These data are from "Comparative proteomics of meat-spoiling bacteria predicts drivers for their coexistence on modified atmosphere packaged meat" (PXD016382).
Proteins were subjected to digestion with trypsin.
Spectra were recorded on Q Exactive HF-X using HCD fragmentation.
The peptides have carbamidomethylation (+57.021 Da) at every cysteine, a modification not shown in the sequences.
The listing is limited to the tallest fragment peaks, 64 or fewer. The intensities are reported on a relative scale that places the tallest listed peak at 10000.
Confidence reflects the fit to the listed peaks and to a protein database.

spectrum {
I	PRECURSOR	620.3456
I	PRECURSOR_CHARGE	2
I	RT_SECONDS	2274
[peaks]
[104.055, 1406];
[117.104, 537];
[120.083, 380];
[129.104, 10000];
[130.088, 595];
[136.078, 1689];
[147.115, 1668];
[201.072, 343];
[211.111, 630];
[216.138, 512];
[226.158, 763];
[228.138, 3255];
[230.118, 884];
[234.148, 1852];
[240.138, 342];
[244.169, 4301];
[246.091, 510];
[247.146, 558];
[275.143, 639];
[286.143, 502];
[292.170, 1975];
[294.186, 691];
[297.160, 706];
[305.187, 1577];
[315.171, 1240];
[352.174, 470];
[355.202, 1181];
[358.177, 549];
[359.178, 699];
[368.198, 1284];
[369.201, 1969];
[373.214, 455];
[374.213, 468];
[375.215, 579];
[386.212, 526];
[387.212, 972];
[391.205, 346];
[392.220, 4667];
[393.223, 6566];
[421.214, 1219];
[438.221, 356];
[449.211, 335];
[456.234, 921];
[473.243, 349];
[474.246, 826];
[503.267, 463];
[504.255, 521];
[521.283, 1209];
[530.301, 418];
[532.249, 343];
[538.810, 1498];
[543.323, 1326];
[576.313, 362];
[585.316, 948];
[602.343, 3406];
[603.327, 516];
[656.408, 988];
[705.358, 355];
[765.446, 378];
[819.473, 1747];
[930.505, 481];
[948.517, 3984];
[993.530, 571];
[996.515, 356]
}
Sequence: YKEYLGIEPK [99%]
PTMs: none | Monoisotopic mass: 1238.6547 Da | Precursor error: +17.7 ppm | Share of listed intensity explained: 51% | Bond coverage: 8 of 9
Identified fragments: {"129.10": "y1-H2O", "393.22": "a3", "244.17": "y2", "948.52": "y8", "292.17": "b2", "819.47": "y7", "136.08": "immonium Y", "147.12": "y1", "538.81": "y9++", "543.32": "y5", "421.21": "b3", "355.20": "y3-H2O", "656.41": "y6", "226.16": "y2-H2O", "275.14": "b2-NH3", "130.09": "y1-NH3", "930.51": "y8-H2O", "373.21": "y3", "530.30": "y9-NH3++", "996.52": "b8"}